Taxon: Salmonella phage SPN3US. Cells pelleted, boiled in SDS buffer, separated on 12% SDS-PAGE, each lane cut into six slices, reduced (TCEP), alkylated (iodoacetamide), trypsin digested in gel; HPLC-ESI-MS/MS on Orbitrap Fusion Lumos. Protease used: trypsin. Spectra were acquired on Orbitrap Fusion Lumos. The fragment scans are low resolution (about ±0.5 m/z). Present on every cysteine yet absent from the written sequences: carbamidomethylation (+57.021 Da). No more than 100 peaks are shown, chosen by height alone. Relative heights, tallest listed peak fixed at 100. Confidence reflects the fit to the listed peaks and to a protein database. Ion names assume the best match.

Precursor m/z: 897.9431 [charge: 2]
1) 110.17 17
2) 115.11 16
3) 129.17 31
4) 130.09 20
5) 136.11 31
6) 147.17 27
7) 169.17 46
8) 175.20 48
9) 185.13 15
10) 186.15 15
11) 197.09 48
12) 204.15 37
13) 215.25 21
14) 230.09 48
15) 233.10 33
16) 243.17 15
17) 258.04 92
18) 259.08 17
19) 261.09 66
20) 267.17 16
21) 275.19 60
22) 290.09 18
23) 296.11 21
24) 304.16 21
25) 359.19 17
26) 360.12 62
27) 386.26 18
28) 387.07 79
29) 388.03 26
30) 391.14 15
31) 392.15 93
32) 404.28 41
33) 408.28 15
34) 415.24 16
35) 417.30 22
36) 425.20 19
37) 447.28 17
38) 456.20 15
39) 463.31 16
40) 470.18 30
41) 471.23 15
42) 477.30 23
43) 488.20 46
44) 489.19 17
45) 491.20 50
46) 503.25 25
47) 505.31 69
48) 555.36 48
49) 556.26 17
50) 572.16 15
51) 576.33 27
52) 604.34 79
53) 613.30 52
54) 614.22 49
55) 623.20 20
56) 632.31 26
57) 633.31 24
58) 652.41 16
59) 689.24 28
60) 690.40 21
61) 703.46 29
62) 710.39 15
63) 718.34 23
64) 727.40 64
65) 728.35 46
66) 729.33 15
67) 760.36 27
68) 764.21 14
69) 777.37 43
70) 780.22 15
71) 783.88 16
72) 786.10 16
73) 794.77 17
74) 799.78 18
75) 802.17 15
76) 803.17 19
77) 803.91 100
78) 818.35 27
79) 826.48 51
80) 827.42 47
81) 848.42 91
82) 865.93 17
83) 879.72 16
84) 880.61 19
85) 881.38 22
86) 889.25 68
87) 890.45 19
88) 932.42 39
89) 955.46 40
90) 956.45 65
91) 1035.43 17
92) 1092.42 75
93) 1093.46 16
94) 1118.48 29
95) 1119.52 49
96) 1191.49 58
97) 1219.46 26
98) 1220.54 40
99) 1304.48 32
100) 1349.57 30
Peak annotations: y1 +K 147.17 | y2 +G 204.15 | y3 +A 275.19 | y4 +E 404.28 | y5 +V 503.25 | y6 +E 632.31 | y7 +K 760.36 | y9 +GD 932.42 | y10 +C 1092.42 | y11 +V 1191.49 | y12 +L 1304.48 | y13++ +M 718.34 | y15++ +PY 848.42 | b2 +VP 197.09 | b3 +Y 360.12 | b4 +M 491.20 | b5 +L 604.34 | b6 +V 703.46 | b9 +CGD 1035.43 | y2-H2O 186.15 | a2 169.17 | a5 576.33 | precursor-H2O++ 889.25 | Imm-Y 136.11 | y10 iso1 1093.46
Suggested sequence: VPYMLVCGDKEVEAGK
ID confidence: 99%
Other possibilities: none
Chemical formula: C78H127N19O25S2
Calculated monoisotopic mass: 1793.8692 Da
Share of listed intensity explained: 31%
Bond coverage: 14 of 15
Precursor neutral mass: 1793.872 Da